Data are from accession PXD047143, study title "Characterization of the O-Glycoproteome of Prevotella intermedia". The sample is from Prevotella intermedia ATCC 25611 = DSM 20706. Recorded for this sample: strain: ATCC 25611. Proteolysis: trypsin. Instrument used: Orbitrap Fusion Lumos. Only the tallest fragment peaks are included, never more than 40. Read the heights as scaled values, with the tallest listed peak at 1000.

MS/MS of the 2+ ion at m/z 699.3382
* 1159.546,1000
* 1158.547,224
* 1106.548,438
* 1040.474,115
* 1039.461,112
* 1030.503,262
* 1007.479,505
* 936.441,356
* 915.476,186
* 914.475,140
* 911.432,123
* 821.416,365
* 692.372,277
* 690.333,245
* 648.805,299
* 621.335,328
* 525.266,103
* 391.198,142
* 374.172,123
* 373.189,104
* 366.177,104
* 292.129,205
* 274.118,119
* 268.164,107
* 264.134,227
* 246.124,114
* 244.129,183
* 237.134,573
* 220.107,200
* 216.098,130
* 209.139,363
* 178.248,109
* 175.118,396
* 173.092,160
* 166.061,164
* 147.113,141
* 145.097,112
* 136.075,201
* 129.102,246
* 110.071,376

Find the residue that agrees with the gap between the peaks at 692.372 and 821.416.
The interval measures 129.044 and matches glutamate (E), residue mass 129.043.

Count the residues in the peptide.
12 residues in total.

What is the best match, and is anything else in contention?
QYVADEAPSYVR
Match confidence: confident, 99%

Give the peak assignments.
imm. Y 136.075
y1 175.118
a2 264.134
b2-H2O 274.118
b2 292.129
b3-H2O 373.189
b3-NH3 374.172
b3 391.198
y5 621.335
precursor-H2O++ 690.333
y6 692.372
y7 821.416
y8 936.441
y9 1007.479
y10 1106.548